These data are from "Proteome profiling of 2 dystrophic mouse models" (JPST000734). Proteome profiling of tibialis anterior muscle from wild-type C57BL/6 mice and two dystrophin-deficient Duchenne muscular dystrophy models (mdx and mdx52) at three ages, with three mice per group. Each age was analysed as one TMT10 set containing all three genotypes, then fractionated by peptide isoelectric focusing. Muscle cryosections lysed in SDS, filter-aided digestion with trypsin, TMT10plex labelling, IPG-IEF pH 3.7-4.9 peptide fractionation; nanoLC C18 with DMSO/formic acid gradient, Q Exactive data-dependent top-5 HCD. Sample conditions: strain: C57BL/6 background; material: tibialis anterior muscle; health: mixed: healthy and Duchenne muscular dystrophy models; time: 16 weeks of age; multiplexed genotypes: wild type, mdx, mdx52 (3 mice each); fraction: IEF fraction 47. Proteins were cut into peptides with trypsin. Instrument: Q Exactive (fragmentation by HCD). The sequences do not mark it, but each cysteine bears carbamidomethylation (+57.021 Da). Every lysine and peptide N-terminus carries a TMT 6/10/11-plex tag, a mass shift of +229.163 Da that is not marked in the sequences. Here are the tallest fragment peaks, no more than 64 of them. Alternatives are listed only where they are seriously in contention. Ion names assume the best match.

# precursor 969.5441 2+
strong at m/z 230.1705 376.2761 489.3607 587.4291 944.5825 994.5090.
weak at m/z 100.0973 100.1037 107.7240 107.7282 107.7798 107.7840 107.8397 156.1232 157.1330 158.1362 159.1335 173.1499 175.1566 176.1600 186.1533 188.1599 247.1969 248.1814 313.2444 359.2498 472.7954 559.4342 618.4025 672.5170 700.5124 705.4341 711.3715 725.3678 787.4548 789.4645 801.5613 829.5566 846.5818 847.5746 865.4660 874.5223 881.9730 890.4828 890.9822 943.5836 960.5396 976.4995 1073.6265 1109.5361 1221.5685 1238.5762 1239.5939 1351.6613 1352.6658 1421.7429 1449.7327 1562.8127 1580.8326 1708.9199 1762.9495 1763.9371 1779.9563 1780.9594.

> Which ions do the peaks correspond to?
230.1705 intact tag, 359.2498 y_1-NH3+, 376.2761 y_1+, 489.3607 y_2+, 559.4342 a_1+, 587.4291 b_1+, 618.4025 y_3+, 672.5170 a_2+, 700.5124 b_2+, 705.4341 y_4+, 725.3678 b_8++, 801.5613 a_3+, 829.5566 b_3+, 865.4660 y_5+, 944.5825 b_4+, 960.5396 p-H2O++, 976.4995 y_6-H2O+, 994.5090 y_6+, 1073.6265 b_5+, 1109.5361 y_7+, 1238.5762 y_8+, 1351.6613 y_9+, 1352.6658 y_9+ isotope, 1421.7429 a_8+, 1449.7327 b_8+, 1562.8127 b_9+

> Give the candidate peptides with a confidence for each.
KLEDECSELK
Assignment confidence: high
Other possibilities: -